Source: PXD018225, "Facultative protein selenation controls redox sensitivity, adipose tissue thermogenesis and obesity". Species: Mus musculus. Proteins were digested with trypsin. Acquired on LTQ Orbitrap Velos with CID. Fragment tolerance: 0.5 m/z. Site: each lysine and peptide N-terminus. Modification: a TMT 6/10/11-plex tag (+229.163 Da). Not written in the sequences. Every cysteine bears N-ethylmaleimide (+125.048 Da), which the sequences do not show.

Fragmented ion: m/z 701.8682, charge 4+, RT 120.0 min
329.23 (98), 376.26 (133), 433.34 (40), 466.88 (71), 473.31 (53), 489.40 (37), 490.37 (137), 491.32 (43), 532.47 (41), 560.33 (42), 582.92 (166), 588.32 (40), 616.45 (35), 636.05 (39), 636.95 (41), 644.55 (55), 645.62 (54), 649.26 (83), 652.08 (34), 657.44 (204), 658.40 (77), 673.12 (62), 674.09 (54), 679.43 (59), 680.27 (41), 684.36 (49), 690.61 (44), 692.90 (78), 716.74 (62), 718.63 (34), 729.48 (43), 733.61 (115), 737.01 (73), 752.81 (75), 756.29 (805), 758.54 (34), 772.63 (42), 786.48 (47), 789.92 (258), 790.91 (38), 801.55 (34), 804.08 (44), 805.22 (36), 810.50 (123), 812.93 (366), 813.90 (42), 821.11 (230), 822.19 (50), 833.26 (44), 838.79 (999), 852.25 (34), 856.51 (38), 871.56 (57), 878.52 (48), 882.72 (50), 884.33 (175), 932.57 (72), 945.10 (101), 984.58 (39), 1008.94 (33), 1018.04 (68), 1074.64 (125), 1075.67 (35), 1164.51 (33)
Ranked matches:
#1 QDMEQAMTPSEMANALGLPALK	strong, 90%
Modified residues: only the fixed ones | Mass error: +4.0 ppm | Explained intensity: 25% | Source protein: ADP-ribosylation factor-like protein 1 (Arl1, P61211) | Location: 128-149 | Organism: Mus musculus | Observed mass: 2803.444 Da
Peak annotations:
329.23 → y4²⁺
376.26 → y1
473.31 → b2
489.40 → y2
560.33 → y3
582.92 → b8²⁺
657.44 → y4
658.40 → y4+i
733.61 → b4
772.63 → y13²⁺
810.50 → y6-NH3
821.11 → y14²⁺
871.56 → y15²⁺
932.57 → b6
1074.64 → b18²⁺
1164.51 → b8